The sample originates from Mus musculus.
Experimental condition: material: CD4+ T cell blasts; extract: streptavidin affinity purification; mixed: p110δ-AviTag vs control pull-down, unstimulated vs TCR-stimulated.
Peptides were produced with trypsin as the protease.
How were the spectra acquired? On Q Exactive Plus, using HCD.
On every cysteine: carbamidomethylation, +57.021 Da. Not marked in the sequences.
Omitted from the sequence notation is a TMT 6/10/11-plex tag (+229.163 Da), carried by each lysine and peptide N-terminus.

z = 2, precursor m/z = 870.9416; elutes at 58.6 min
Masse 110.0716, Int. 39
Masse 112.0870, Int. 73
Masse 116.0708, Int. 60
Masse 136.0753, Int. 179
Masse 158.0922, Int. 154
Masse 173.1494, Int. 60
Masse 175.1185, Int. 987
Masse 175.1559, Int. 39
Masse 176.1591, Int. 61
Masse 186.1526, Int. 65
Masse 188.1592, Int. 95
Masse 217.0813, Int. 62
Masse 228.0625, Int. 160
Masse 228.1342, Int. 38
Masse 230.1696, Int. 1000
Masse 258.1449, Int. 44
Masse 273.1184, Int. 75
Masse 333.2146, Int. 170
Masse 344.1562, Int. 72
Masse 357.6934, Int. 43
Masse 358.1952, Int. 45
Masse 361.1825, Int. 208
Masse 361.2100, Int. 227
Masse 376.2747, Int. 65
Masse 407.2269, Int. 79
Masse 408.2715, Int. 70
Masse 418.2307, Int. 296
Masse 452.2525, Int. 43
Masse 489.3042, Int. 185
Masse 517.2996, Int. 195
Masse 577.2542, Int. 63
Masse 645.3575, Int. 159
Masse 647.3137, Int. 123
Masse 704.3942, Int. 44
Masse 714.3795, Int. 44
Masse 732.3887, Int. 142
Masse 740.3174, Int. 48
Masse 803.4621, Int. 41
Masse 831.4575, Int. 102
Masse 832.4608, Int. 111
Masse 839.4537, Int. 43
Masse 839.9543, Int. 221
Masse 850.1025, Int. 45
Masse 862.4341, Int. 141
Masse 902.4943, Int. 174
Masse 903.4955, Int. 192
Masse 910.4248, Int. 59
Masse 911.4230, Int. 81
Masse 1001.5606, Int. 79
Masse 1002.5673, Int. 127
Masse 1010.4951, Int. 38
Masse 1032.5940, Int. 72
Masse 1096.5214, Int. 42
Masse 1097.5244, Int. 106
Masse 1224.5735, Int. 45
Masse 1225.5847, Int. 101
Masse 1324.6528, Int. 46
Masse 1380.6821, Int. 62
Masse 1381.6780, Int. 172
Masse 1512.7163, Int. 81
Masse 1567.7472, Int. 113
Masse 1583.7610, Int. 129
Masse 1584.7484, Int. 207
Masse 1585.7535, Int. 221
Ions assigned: 175.1185 [y1], 361.1825 [y3], 577.2542 [y5], 740.3174 [y6], 910.4248 [y8], 1096.5214 [y10], 1224.5735 [y11], 361.2100 [b1], 418.2307 [b2], 517.2996 [b3], 645.3575 [b4], 732.3887 [b5], 831.4575 [b6], 902.4943 [b7], 1001.5606 [b8], 158.0922 [y1-NH3], 273.1184 [y2-NH3], 344.1562 [y3-NH3], 714.3795 [b5-H2O], 333.2146 [a1], 489.3042 [a3], 704.3942 [a5], 803.4621 [a6], 862.4341 [p-NH3^2+], 217.0813 [internal SE], 228.1342 [internal VQ], 258.1449 [internal SVA], 112.0870 [imm. R-NH3], 136.0753 [imm. Y], 230.1696 [whole tag], 903.4955 [b7 13C]
Proposed peptide: MGVQSVAVYSEADR
Conf.: high, 99%
Mods: only the fixed ones; Molecular formula: C71[13C]4H122N19[15N]O25S; Monoisotopic mass: 1739.8715 Da; Bonds covered: 11 of 13; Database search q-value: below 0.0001; Taxon: Mus musculus